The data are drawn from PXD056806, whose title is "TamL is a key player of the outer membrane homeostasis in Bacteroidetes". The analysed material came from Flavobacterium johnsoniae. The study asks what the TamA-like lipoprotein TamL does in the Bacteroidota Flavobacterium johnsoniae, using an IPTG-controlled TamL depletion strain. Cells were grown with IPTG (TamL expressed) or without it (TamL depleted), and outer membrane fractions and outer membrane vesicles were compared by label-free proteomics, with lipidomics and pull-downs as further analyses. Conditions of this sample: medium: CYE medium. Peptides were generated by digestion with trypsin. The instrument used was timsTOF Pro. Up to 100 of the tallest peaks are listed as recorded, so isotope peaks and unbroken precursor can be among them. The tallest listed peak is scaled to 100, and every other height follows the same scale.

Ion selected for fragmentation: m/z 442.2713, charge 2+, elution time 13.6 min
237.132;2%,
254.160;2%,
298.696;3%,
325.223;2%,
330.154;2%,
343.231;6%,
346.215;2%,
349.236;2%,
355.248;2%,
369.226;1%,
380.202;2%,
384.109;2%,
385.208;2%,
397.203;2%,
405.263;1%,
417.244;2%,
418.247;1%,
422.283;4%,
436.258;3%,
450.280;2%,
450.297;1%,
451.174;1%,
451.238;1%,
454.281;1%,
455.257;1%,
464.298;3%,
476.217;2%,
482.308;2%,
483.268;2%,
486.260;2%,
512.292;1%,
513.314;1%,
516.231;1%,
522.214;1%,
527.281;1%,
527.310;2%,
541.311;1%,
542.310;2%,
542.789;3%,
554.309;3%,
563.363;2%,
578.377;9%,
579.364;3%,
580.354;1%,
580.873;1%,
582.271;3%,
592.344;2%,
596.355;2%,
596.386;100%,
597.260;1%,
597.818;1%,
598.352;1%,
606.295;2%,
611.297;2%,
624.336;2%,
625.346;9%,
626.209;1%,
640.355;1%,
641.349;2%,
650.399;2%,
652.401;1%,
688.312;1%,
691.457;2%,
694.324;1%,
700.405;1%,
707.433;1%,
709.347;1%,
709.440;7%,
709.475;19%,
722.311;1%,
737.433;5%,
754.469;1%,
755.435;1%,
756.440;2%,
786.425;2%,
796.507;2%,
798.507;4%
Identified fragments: 596.39 [y5], 709.48 [y6], 709.44 [a7], 343.23 [y3], 737.43 [b7], 298.70 [y5++], 579.36 [y5-NH3], 464.30 [int LPRP], 450.28 [int PRPV], 482.31 [y4-NH3], 796.51 [y7], 385.21 [b4], 325.22 [y3-H2O], 254.16 [int PR], 513.31 [a5], 369.23 [b7++], 541.31 [b5], 454.28 [int SLPR]
Sequence: SSLPRPVK
Est. probability: 0.99
Close rivals: nothing close
Mods: none; Monoisotopic mass: 882.5287 Da; Share of listed intensity explained: 59%; Order taken from the database: P6-V7